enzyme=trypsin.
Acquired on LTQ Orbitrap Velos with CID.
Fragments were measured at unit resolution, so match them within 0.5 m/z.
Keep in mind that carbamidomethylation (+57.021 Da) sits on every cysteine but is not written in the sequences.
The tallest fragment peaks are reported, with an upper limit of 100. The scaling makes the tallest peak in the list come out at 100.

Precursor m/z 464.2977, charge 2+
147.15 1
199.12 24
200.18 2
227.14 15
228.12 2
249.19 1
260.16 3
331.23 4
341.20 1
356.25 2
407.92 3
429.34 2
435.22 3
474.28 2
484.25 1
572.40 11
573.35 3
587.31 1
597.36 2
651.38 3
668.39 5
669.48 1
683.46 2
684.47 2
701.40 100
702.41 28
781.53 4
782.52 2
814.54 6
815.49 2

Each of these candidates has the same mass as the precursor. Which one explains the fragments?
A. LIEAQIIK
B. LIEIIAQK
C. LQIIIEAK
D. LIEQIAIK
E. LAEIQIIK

Choose D, LIEQIAIK. A count of matched b and y ions gives 10 for A, 8 for B, 5 for C, 13 for D and 6 for E.

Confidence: very strong
Assigned peaks:
  147.15 y1
  260.16 y2
  331.23 y3
  572.40 y5
  701.40 y6
  814.54 y7
  407.92 y7²⁺
  227.14 b2
  356.25 b3
  484.25 b4
  597.36 b5
  668.39 b6
  781.53 b7
  651.38 b6-NH3
  199.12 a2
  573.35 y5 iso1
  669.48 b6 iso1
  702.41 y6 iso1
  782.52 b7 iso1
  815.49 y7 iso1